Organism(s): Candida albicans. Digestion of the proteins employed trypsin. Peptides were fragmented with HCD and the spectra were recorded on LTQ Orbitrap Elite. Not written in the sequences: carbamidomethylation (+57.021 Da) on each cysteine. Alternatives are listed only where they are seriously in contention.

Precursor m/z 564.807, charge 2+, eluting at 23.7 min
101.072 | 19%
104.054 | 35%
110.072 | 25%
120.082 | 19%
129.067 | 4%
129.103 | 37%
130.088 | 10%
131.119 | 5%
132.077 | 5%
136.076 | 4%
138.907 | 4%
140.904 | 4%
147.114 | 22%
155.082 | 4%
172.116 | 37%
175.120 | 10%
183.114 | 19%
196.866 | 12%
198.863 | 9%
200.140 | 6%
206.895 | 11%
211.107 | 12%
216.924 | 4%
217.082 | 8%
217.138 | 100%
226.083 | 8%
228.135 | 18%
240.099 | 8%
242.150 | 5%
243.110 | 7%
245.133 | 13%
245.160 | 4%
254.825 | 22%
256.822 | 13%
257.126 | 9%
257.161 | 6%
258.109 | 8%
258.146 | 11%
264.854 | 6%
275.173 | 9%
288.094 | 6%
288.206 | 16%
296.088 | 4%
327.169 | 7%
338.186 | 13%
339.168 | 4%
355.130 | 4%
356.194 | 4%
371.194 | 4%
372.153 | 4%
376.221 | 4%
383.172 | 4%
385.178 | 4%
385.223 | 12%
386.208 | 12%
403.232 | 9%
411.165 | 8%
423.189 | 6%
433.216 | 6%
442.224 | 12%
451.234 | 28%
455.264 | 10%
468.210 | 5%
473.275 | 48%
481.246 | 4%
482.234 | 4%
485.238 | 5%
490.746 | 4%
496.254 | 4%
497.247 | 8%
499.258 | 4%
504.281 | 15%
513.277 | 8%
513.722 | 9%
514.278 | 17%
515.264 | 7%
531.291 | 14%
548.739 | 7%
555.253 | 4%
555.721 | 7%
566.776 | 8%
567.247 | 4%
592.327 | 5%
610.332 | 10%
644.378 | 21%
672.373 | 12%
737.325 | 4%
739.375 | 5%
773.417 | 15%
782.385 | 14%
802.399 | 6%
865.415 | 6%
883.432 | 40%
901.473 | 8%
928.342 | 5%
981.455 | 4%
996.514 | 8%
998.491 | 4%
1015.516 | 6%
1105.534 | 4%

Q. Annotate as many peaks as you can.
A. 129.103 [y(1)-H2O] | 147.114 [y(1)] | 644.378 [y(5)] | 101.072 [Q immonium] | 228.135 [b(2)] | 773.417 [y(6)] | 531.291 [y(4)] | 338.186 [b(3)-H2O] | 386.208 [y(3)-NH3] | 211.107 [b(2)-NH3] | 385.223 [y(3)-H2O] | 258.146 [y(2)-NH3] | 130.088 [y(1)-NH3] | 275.173 [y(2)] | 403.232 [y(3)] | 901.473 [y(7)] | 513.277 [y(4)-H2O] | 200.140 [a(2)] | 1015.516 [y(8)] | 257.161 [y(2)-H2O] | 468.210 [b(4)-NH3] | 485.238 [b(4)] | 499.258 [y(8)-H2O++] | 339.168 [b(3)-NH3] | 356.194 [b(3)] | 998.491 [y(8)-NH3] | 372.153 [internal NQE] | 371.194 [internal QEI]

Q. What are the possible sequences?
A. LNQEIQQQK
Conf.: 99%
Runners-up: none in contention